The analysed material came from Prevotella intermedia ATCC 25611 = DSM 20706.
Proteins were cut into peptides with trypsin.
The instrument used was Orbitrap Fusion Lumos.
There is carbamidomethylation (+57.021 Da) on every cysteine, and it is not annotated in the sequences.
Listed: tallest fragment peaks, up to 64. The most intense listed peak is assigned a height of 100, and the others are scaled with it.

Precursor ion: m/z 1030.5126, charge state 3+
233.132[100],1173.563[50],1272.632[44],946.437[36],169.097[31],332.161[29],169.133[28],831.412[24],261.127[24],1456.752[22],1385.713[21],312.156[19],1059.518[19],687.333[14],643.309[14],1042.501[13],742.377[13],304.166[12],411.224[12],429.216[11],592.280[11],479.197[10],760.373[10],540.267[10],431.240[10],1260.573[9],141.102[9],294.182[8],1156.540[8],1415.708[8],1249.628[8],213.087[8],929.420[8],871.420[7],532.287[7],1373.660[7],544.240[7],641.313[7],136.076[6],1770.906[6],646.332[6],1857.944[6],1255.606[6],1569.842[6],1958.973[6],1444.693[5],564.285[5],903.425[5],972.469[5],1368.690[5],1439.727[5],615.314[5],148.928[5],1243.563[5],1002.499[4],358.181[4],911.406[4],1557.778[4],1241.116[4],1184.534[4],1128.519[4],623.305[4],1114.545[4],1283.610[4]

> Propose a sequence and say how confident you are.
M[+15.9949]IPAYPDVVETSSNLAIVNIDANNTHFK
Certainty: high

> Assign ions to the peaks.
y2 294.182
y3 431.240
y4 532.287
y5 646.332
y6 760.373
y7 831.412
y8 946.437
y9 1059.518
y10 1173.563
y11 1272.632
y12 1385.713
y13 1456.752
y14 1569.842
y16 1770.906
y17 1857.944
y23++ 1249.628
b2 261.127
b3 358.181
b4 429.216
b5 592.280
b8 903.425
b9 1002.499
y9-NH3 1042.501
y10-NH3 1156.540
y11-NH3 1255.606
y12-NH3 1368.690
y13-NH3 1439.727
y23-NH3++ 1241.116
a2 233.132
a5 564.285
int. PA-CO 141.102
int. PA 169.097
int. PD 213.087
int. PDV 312.156
int. PAY 332.161
int. PDVV 411.224
int. PDVVE 540.267
int. PAYPD 544.240
int. PDVVET 641.313
int. PAYPDV 643.309
Y immonium 136.076

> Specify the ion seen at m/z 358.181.
The peak at m/z 358.181 is assigned to b3, which represents the first 3 residues (MIP), charge 1+.

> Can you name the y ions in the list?
y2, y3, y4, y5, y6, y7, y8, y9, y10, y11, y12, y13, y14, y16, y17 and y23.

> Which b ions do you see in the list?
b2, b3, b4, b5, b8 and b9.